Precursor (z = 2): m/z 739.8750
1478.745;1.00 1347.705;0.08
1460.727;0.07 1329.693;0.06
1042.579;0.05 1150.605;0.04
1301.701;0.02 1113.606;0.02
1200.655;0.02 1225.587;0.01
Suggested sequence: RPRAVYAVEASEM 0.90
Molecular formula: C63H103N19O20S | Error: +0.5 ppm | Explained intensity: 86% | Cleavages seen: 5 of 12 | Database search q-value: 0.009 | Protein: Protein arginine N-methyltransferase 2 (PRMT2, P55345) | Residues: 160-172 | Organism: Homo sapiens | Precursor neutral mass: 1477.735 Da | Order not shown by the fragments: R1-P2, R3-E9
Marked peaks: b9 = 1042.58 | b10 = 1113.61 | b11 = 1200.66 | y11 = 1225.59 | a12 = 1301.70 | b12 = 1329.69 | precursor = 1478.75

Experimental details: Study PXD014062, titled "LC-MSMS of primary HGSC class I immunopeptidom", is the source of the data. The origin of the sample is Homo sapiens. Survey of the MHC class I immunopeptidome of primary high-grade serous ovarian cancer tumors to find tumor-specific antigens, including those from non-exonic and aberrantly expressed sequences. Each tumor was analysed separately, with some tumors injected twice; there are no treatment or control groups. Tumor homogenized in CHAPS lysis buffer; MHC class I peptides immunoprecipitated with W6/32 antibody beads, dried; nano-LC C18 56-min gradient on Q Exactive HF, data-dependent top-20 MS/MS. Sample details: material: ovarian tumor tissue; clinical group: high-grade serous ovarian carcinoma; extract: MHC class I immunoprecipitated peptides (W6/32). Measurement was carried out with no protease digestion. The spectra were recorded on Q Exactive HF.